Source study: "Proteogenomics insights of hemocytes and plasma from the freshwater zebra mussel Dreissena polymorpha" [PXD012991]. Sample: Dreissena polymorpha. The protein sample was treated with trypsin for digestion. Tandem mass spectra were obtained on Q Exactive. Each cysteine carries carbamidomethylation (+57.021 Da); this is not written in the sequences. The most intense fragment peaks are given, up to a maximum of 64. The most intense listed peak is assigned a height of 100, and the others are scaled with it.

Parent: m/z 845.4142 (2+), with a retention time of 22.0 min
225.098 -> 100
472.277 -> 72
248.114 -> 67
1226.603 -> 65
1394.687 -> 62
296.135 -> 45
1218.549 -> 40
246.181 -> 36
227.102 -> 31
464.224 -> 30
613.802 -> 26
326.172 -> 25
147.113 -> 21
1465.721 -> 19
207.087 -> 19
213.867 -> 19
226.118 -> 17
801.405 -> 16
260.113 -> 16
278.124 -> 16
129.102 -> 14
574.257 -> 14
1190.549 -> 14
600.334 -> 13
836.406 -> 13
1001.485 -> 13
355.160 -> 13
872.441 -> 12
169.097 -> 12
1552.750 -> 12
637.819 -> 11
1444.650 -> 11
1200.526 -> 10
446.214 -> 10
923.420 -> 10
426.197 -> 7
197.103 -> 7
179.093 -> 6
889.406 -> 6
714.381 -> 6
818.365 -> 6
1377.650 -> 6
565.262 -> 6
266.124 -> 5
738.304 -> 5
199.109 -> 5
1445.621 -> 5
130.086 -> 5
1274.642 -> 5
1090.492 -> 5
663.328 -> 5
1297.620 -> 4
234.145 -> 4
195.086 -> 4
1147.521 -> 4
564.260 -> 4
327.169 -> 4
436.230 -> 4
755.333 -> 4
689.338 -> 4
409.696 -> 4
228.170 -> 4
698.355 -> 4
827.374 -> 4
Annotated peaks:
mz,ion
129.102,y1-H2O
130.086,y1-NH3
147.113,y1
169.097,internal AP
197.103,a2
199.109,internal PE-CO
207.087,b2-H2O
225.098,b2
226.118,internal PQ
227.102,internal PE
228.170,y2-H2O
246.181,y2
278.124,b3-H2O
296.135,b3
326.172,internal PEV
355.160,internal PQE
409.696,b8(2+)
426.197,internal APQE
436.230,a5
446.214,b5-H2O
464.224,b5
472.277,y4
565.262,b12-H2O(2+)
574.257,b12(2+)
600.334,y6
613.802,y12(2+)
689.338,b7
714.381,y7
801.405,y8
818.365,b8
836.406,p-H2O(2+)
872.441,y9
889.406,b9
1001.485,y10
1090.492,b11
1147.521,b12
1190.549,a13
1200.526,b13-H2O
1218.549,b13
1226.603,y12
1297.620,y13
1377.650,y14-NH3
1394.687,y14
1444.650,b15
1465.721,y15
1552.750,y16
Sequence: HSAPAPQEASNGAPEVK (almost certain)
Chemical formula: C71H112N22O26
Calculated mass: 1688.8118 Da
Precursor mass error: +1.2 ppm
Bond coverage: 14 of 16
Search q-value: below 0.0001
Protein's organism: Dreissena polymorpha
Neutral mass: 1688.814 Da